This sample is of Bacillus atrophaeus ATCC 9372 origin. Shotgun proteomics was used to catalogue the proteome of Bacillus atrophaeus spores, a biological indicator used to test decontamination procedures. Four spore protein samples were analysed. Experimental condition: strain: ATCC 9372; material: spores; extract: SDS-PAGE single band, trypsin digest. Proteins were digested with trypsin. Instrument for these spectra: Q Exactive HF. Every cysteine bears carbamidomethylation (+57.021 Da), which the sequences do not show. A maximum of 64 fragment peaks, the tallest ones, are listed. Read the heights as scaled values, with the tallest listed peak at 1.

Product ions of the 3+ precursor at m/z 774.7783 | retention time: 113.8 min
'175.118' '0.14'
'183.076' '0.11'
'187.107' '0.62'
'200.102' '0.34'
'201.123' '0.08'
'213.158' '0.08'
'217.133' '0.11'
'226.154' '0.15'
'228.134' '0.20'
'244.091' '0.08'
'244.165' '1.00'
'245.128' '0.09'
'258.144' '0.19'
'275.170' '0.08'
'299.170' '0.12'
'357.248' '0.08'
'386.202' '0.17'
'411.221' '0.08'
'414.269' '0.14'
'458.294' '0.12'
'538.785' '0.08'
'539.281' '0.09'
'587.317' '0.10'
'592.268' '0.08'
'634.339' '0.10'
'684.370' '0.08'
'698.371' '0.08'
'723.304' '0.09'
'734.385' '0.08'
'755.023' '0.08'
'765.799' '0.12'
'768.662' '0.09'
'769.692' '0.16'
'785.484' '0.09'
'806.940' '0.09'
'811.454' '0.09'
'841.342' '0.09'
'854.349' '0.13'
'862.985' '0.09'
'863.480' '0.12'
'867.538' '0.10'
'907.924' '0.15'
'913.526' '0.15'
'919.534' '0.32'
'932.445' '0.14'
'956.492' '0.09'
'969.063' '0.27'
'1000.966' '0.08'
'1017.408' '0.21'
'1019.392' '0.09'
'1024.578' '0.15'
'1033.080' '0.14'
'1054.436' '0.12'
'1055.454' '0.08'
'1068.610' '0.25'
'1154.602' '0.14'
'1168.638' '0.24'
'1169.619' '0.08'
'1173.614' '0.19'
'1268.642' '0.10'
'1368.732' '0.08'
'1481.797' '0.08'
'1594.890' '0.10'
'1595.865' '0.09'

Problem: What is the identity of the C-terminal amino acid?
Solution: Lysine, i.e. K.

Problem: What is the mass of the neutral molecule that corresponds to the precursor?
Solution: The value is 2321.313 Da, the product of (m/z − 1.00728) and 3.

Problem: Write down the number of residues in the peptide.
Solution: A total of 20 residues.

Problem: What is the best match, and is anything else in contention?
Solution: SVAQVILRWDLQQDVITIPK
Confidence in the match: very high

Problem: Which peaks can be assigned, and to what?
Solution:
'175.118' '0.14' [?]
'183.076' '0.11' [?]
'187.107' '0.62' [b2]
'200.102' '0.34' [internal AQ]
'201.123' '0.08' [?]
'213.158' '0.08' [internal VI]
'217.133' '0.11' [?]
'226.154' '0.15' [y2-H2O]
'228.134' '0.20' [internal QV]
'244.091' '0.08' [internal QD]
'244.165' '1.00' [y2]
'245.128' '0.09' [?]
'258.144' '0.19' [b3]
'275.170' '0.08' [?]
'299.170' '0.12' [internal VAQ]
'357.248' '0.08' [y3]
'386.202' '0.17' [b4]
'411.221' '0.08' [?]
'414.269' '0.14' [?]
'458.294' '0.12' [y4]
'538.785' '0.08' [?]
'539.281' '0.09' [?]
'587.317' '0.10' [?]
'592.268' '0.08' [?]
'634.339' '0.10' [?]
'684.370' '0.08' [?]
'698.371' '0.08' [?]
'723.304' '0.09' [?]
'734.385' '0.08' [?]
'755.023' '0.08' [?]
'765.799' '0.12' [?]
'768.662' '0.09' [?]
'769.692' '0.16' [?]
'785.484' '0.09' [?]
'806.940' '0.09' [?]
'811.454' '0.09' [?]
'841.342' '0.09' [?]
'854.349' '0.13' [?]
'862.985' '0.09' [y14++]
'863.480' '0.12' [y14++ isotope]
'867.538' '0.10' [b8]
'907.924' '0.15' [?]
'913.526' '0.15' [y8]
'919.534' '0.32' [y15++]
'932.445' '0.14' [?]
'956.492' '0.09' [?]
'969.063' '0.27' [y16++]
'1000.966' '0.08' [?]
'1017.408' '0.21' [?]
'1019.392' '0.09' [?]
'1024.578' '0.15' [?]
'1033.080' '0.14' [?]
'1054.436' '0.12' [?]
'1055.454' '0.08' [?]
'1068.610' '0.25' [y18++]
'1154.602' '0.14' [?]
'1168.638' '0.24' [b10]
'1169.619' '0.08' [?]
'1173.614' '0.19' [?]
'1268.642' '0.10' [?]
'1368.732' '0.08' [?]
'1481.797' '0.08' [?]
'1594.890' '0.10' [?]
'1595.865' '0.09' [?]

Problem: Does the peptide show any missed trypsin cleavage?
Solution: Missed cleavages: 1; C-terminal to R8.

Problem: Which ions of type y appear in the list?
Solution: y2, y3, y4, y8, y14, y15, y16 and y18.

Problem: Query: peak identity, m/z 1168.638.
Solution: The signal at m/z 1168.638 corresponds to b10, namely the first 10 residues (SVAQVILRWD), charge 1+.

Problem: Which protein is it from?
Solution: Glyoxal/methylglyoxal reductase (BATR1942_14645, A0ABM5M157), residues 213 to 232.